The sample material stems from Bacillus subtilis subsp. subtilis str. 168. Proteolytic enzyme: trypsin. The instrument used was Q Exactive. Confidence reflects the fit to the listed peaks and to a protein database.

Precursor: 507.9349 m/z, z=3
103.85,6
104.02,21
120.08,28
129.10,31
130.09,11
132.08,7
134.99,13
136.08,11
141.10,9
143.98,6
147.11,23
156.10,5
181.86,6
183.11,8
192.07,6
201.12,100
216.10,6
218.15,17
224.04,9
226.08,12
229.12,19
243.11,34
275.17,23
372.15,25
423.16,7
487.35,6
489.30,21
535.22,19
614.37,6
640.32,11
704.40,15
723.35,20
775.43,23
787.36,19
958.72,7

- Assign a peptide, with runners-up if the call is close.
  NQEYVLASQTLGAK
Confidence: 99%
Other contenders: none close

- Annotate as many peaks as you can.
  147.11 is y1; 218.15 is y2; 275.17 is y3; 489.30 is y5; 704.40 is y7; 775.43 is y8; 243.11 is b2; 372.15 is b3; 535.22 is b4; 129.10 is y1-H2O; 130.09 is y1-NH3; 201.12 is y2-NH3; 226.08 is b2-NH3; 216.10 is SQ internal; 136.08 is immonium Y

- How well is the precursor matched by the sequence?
  The deviation from the calculated m/z of 507.9351 is -0.4 ppm.